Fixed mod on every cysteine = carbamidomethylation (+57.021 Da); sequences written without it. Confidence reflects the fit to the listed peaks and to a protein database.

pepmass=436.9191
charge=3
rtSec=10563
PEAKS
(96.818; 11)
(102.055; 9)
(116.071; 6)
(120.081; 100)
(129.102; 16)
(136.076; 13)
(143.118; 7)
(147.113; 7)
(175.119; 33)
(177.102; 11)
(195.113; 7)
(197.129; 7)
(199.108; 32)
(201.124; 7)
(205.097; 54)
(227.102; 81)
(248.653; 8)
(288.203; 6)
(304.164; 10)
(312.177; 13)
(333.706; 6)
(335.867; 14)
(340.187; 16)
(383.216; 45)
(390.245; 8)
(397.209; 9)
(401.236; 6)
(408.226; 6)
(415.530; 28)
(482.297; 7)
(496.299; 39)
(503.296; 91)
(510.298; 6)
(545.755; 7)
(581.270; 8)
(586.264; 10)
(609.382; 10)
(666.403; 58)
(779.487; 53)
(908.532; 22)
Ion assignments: 102.055 immonium E, 120.081 immonium F, 175.119 y1, 177.102 a2, 197.129 int(VP), 199.108 int(PE-CO), 205.097 b2, 227.102 int(PE), 248.653 y4++, 304.164 b3, 312.177 y2, 333.706 y6++, 335.867 y9+++, 340.187 int(PEI), 383.216 y3, 390.245 y7++, 397.209 int(PEIG), 496.299 y4, 503.296 y9++, 609.382 y5, 666.403 y6, 779.487 y7, 908.532 y8
Possible sequences: {"FGVPEIGLLAHR": 0.99}
Formula: C61H97N17O15 | Precursor error: +0.4 ppm | Intensity explained: 82% | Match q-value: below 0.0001 | Order not fixed by the main ion series: F1-G2

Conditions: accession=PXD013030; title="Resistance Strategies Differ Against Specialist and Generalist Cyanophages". Sample details: organism: Synechococcus; treatment: uninfected. Proteins were cut into peptides with trypsin. Instrument: Q Exactive; fragmentation: HCD.